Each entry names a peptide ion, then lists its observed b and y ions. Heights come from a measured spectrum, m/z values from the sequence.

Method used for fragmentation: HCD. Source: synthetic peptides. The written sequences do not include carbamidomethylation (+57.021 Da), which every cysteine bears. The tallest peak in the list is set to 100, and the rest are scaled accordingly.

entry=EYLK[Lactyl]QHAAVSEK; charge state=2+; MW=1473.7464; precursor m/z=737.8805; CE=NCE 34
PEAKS
{147.113, 72} <y1>; {276.155, 20} <y2>; {293.113, 91} <b2>; {363.187, 91} <y3>; {462.256, 26} <y4>; {533.293, 33} <y5>; {535.285, 27} <y9 2+>; {591.828, 58} <y10 2+>; {604.330, 49} <y6>; {673.359, 35} <y11 2+>
{741.389, 100} <y7>; {869.448, 53} <y8>; {942.468, 19} <b7>; {1013.505, 21} <b8>; {1069.564, 76} <y9>; {1112.573, 23} <b9>; {1182.648, 37} <y10>

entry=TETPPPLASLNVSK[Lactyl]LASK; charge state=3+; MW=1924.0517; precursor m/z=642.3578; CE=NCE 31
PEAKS
{147.113, 39} <y1>; {231.098, 100} <b2>; {234.145, 33} <y2>; {305.182, 31} <y3>; {332.145, 26} <b3>; {353.211, 3} <y6 2+>; {418.266, 27} <y4>; {429.198, 10} <b4>; {459.766, 8} <y8 2+>; {526.251, 34} <b5>
{595.343, 1} <y11 2+>; {618.382, 36} <y5>; {623.304, 7} <b6>; {705.414, 85} <y6>; {736.388, 10} <b7>; {748.938, 28} <y14 2+>; {754.404, 9} <b14 2+>; {797.464, 20} <y15 2+>; {804.483, 31} <y7>; {807.425, 11} <b8>
{847.988, 3} <y16 2+>; {894.457, 18} <b9>; {918.525, 67} <y8>; {1007.541, 2} <b10>; {1031.609, 20} <y9>; {1118.642, 8} <y10>; {1189.679, 3} <y11>; {1220.652, 2} <b12>; {1302.763, 1} <y12>; {1399.816, 6} <y13>

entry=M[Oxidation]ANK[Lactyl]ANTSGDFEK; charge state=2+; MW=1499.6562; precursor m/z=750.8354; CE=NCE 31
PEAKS
{147.113, 36} <y1>; {219.080, 80} <b2>; {276.155, 10} <y2>; {333.123, 45} <b3>; {392.180, 5} <y7 2+>; {423.224, 29} <y3>; {533.239, 49} <b4>; {538.251, 10} <y4>; {584.778, 7} <y10 2+>; {595.272, 25} <y5>
{604.276, 17} <b5>; {641.799, 10} <y11 2+>; {682.304, 54} <y6>; {783.352, 27} <y7>; {819.367, 2} <b7>; {897.395, 59} <y8>; {906.399, 3} <b8>; {968.432, 100} <y9>; {1078.447, 1} <b10>; {1168.548, 53} <y10>
{1282.591, 29} <y11>; {1353.628, 6} <y12>; {1354.558, 1} <b12>

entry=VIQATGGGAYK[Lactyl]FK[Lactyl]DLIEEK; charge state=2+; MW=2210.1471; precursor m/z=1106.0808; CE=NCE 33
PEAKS
{147.113, 100} <y1>; {213.160, 50} <b2>; {341.218, 98} <b3>; {631.366, 69} <y5>; {946.509, 48} <y7>; {1093.578, 91} <y8>; {1293.694, 55} <y9>; {1641.837, 51} <y13>; {1698.859, 46} <y14>

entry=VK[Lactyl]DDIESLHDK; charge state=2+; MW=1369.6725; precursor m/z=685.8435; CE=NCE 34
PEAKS
{147.113, 18} <y1>; {262.140, 23} <y2>; {300.192, 31} <b2>; {399.199, 52} <y3>; {415.219, 9} <b3>; {421.224, 1} <y7 2+>; {512.283, 10} <y4>; {530.246, 7} <b4>; {599.315, 24} <y5>; {636.309, 21} <y10 2+>
{728.357, 25} <y6>; {841.441, 20} <y7>; {956.468, 28} <y8>; {1071.495, 100} <y9>; {1109.547, 2} <b9>; {1271.611, 16} <y10>

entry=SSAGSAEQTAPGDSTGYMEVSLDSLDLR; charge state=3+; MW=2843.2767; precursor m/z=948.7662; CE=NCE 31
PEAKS
{175.119, 76} <y1>; {246.108, 2} <b3>; {288.203, 56} <y2>; {403.230, 14} <y3>; {590.242, 3} <b7>; {603.346, 24} <y5>; {718.300, 5} <b8>; {718.373, 19} <y6>; {831.457, 3} <y7>; {918.489, 79} <y8>
{977.957, 10} <y18 2+>; {1013.475, 7} <y19 2+>; {1017.557, 13} <y9>; {1146.600, 100} <y10>; {1277.641, 30} <y11>; {1404.587, 9} <b16>; {1497.725, 15} <y13>; {1800.832, 5} <y16>

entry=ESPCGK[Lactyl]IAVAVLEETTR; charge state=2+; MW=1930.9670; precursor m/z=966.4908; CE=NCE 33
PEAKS
{175.119, 12} <y1>; {217.082, 1} <b2>; {377.214, 8} <y3>; {506.257, 10} <y4>; {635.299, 8} <y5>; {748.384, 22} <y6>; {847.452, 17} <y7>; {918.489, 57} <y8>; {1017.557, 35} <y9>; {1088.595, 100} <y10>
{1201.679, 63} <y11>; {1401.795, 10} <y12>; {1458.816, 28} <y13>

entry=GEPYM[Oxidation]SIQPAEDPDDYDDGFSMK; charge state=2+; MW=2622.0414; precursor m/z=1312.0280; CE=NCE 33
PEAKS
{147.113, 24} <y1>; {365.185, 40} <y3>; {569.275, 51} <y5>; {684.302, 24} <y6>; {962.392, 45} <y8>; {1077.419, 38} <y9>; {1289.499, 100} <y11>; {1404.526, 17} <y12>; {1701.658, 60} <y15>

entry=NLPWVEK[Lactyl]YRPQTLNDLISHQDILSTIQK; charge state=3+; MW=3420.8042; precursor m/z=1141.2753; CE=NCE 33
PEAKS
{138.089, 10} <y2 2+>; {147.113, 44} <y1>; {228.134, 65} <b2>; {275.171, 72} <y2>; {325.187, 68} <b3>; {388.255, 31} <y3>; {489.303, 33} <y4>; {511.266, 11} <b4>; {576.335, 73} <y5>; {591.828, 40} <y10 2+>
{610.335, 7} <b5>; {635.344, 23} <y11 2+>; {689.419, 51} <y6>; {691.886, 8} <y12 2+>; {748.428, 10} <y13 2+>; {792.912, 11} <b12 2+>; {802.503, 34} <y7>; {849.454, 5} <b13 2+>; {917.530, 41} <y8>; {919.505, 5} <y16 2+>
{939.493, 9} <b7>; {963.989, 10} <b15 2+>; {1045.589, 66} <y9>; {1082.584, 10} <y19 2+>; {1102.557, 5} <b8>; {1120.589, 8} <b18 2+>; {1160.635, 9} <y20 2+>; {1182.648, 44} <y10>; {1189.119, 9} <b19 2+>; {1242.166, 13} <y21 2+>
{1253.148, 11} <b20 2+>; {1258.658, 23} <b9>; {1269.680, 100} <y11>; {1310.661, 80} <b21 2+>; {1342.224, 19} <y22 2+>; {1367.203, 17} <b22 2+>; {1382.764, 30} <y12>; {1406.746, 41} <y23 2+>; {1423.745, 13} <b23 2+>; {1456.280, 32} <y24 2+>
{1495.848, 13} <y13>; {1549.319, 18} <y25 2+>; {1584.817, 14} <b12>; {1597.846, 65} <y26 2+>; {1610.875, 7} <y14>; {1724.918, 7} <y15>; {1926.971, 31} <b15>

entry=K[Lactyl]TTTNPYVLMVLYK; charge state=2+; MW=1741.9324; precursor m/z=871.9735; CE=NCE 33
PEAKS
{147.113, 22} <y1>; {302.171, 54} <b2>; {310.176, 30} <y2>; {403.219, 29} <b3>; {423.260, 27} <y3>; {439.716, 3} <b7 2+>; {489.251, 5} <b8 2+>; {504.266, 3} <b4>; {522.329, 21} <y4>; {545.793, 4} <b9 2+>
{563.322, 9} <y9 2+>; {618.309, 10} <b5>; {620.344, 4} <y10 2+>; {653.369, 24} <y5>; {766.453, 31} <y6>; {865.522, 14} <y7>; {977.494, 6} <b8>; {1028.585, 8} <y8>; {1090.578, 6} <b9>; {1125.638, 100} <y9>
{1239.681, 23} <y10>; {1340.728, 15} <y11>; {1441.776, 24} <y12>; {1542.824, 9} <y13>

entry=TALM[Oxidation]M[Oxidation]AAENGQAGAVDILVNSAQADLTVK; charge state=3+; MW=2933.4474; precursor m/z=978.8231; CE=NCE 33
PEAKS
{147.113, 49} <y1>; {173.092, 26} <b2>; {246.181, 18} <y2>; {286.176, 16} <b3>; {347.229, 38} <y3>; {433.212, 16} <b4>; {460.313, 37} <y4>; {575.340, 30} <y5>; {646.377, 34} <y6>; {651.284, 31} <b6>
{722.321, 54} <b7>; {774.436, 22} <y7>; {845.473, 23} <y8>; {851.364, 38} <b8>; {932.505, 27} <y9>; {1046.548, 100} <y10>; {1145.616, 72} <y11>; {1258.700, 46} <y12>; {1278.545, 21} <b13>

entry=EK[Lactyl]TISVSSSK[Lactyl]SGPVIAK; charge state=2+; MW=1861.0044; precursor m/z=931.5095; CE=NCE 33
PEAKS
{147.113, 64} <y1>; {218.150, 55} <y2>; {330.166, 100} <b2>; {331.234, 32} <y3>; {431.214, 95} <b3>; {527.355, 39} <y5>; {584.377, 44} <y6>; {671.409, 61} <y7>; {730.398, 22} <b6>; {1045.589, 30} <y10>
{1132.621, 85} <y11>; {1318.721, 53} <y13>

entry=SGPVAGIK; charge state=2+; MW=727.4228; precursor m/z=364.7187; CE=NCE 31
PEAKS
{145.061, 26} <b2>; {147.113, 32} <y1>; {242.114, 4} <b3>; {244.166, 55} <y5 2+>; {260.197, 3} <y2>; {292.692, 100} <y6 2+>; {317.218, 16} <y3>; {321.203, 15} <y7 2+>; {388.255, 53} <y4>; {469.241, 2} <b6>
{487.324, 20} <y5>; {584.377, 28} <y6>; {641.398, 8} <y7>